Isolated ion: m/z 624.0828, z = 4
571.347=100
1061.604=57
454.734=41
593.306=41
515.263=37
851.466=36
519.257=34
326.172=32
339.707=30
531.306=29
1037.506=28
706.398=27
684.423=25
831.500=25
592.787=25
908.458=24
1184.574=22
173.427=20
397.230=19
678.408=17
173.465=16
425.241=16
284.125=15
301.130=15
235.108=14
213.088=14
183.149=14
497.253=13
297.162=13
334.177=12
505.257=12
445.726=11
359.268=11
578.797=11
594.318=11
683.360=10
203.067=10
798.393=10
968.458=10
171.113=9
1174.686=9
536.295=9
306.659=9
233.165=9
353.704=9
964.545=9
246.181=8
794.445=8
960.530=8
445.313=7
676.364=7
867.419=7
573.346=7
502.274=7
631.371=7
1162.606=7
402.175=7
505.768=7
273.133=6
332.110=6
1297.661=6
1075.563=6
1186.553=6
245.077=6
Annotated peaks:
ion	m/z
y_4	445.313
y_6 +AD	631.371
y_7 +Y	794.445
y_8 +G	851.466
y_9 +I	964.545
y_10 +P	1061.604
y_10²⁺	531.306
y_11 +L	1174.686
b_2 +HY	301.130
b_3 +T	402.175
b_4 +L	515.263
b_5²⁺ +P	306.659
b_6 +A	683.360
b_7 +D	798.393
b_4-H2O	497.253
b_9-H2O	968.458
a_2	273.133
int. PAD	284.125
int. YAV	334.177
Rank 1: HYTLPADSTYAVLPIGYADGLKK
Match probability: 0.99
Calculated monoisotopic mass: 2492.2951 Da
Precursor mass error: +2.8 ppm
Cleavages seen: 13 of 22
Source protein: Alanine racemase (alr, Q8RGA2)
Residues: 254-276
Species: Fusobacterium nucleatum
Residues whose order the peaks leave open: H1-Y2, S8-V12, A18-D19, G20-K23

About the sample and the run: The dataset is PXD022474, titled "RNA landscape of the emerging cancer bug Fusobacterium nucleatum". Taxon: Fusobacterium nucleatum subsp. nucleatum ATCC 23726. Peptides were produced with trypsin as the protease. The instrument in this experiment was Orbitrap Fusion; ions were fragmented by HCD.